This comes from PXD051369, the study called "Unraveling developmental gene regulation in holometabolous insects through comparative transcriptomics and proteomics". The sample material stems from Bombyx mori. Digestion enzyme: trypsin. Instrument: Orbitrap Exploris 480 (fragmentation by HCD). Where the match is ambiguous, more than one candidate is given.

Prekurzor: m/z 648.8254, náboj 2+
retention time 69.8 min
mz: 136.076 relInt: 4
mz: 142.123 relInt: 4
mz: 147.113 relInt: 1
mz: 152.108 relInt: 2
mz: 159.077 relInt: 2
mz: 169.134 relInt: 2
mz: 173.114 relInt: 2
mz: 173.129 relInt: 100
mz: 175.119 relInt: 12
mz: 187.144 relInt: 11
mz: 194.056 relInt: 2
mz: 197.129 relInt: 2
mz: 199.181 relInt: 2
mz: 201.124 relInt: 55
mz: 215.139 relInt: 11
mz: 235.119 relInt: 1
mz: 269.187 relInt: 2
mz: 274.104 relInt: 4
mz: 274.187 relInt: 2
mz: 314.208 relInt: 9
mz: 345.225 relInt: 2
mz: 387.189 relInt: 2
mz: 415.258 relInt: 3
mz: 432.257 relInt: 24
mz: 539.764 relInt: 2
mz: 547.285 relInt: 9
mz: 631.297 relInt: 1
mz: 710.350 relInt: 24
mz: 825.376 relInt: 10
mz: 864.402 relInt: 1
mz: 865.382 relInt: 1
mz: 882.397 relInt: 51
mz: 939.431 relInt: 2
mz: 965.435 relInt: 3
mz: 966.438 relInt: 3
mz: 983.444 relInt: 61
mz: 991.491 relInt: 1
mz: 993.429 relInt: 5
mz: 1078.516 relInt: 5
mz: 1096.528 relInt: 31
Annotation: 175.12 -> y1, 274.19 -> y2, 345.23 -> y3, 432.26 -> y4, 547.29 -> y5, 710.35 -> y6, 825.38 -> y7, 882.40 -> y8, 983.44 -> y9, 1096.53 -> y10, 201.12 -> b2, 314.21 -> b3, 415.26 -> b4, 965.44 -> y9-H2O, 1078.52 -> y10-H2O, 539.76 -> y10-H2O 2+, 173.13 -> a2, 159.08 -> int TG, 187.14 -> int LT-CO, 197.13 -> int LT-H2O, 215.14 -> int LT, 274.10 -> int TGD, 387.19 -> int LTGD, 136.08 -> imm Y, 966.44 -> y9-H2O isotope
Candidate: SILTGDYDSAVR - very strong
Modifications: none
Chemical formula: C55H89N15O21
Theoretical neutral mass: 1295.6357 Da
Explained intensity: 94%
Cleavages seen: 10 of 11
Termini: one end was not made by the enzyme
Stretches of unproven order: S1-I2